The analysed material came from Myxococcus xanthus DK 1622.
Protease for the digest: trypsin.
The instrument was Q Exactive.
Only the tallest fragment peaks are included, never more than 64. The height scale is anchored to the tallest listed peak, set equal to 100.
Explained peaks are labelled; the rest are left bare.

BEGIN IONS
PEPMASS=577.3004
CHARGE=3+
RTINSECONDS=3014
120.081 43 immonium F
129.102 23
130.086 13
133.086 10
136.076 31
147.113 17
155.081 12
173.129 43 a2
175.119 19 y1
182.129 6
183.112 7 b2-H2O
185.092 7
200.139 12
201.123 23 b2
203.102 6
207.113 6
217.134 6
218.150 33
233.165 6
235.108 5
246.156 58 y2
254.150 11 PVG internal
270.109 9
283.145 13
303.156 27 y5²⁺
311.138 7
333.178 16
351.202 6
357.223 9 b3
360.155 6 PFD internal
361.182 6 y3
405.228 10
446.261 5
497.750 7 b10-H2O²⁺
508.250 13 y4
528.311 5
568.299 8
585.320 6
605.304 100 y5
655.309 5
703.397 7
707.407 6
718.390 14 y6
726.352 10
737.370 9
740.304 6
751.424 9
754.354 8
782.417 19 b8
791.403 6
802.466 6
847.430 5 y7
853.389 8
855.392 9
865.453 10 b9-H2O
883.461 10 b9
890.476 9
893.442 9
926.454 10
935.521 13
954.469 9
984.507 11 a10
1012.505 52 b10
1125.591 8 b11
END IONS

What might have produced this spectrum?
TVRPVGGDTELPFDAR (confidence 0.99)

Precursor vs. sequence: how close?
-0.1 ppm, based on a calculated m/z of 577.3004.

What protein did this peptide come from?
Sigma-54 dependent DNA-binding response regulator (MXAN_0937, Q1DDS5), residues 263 to 278.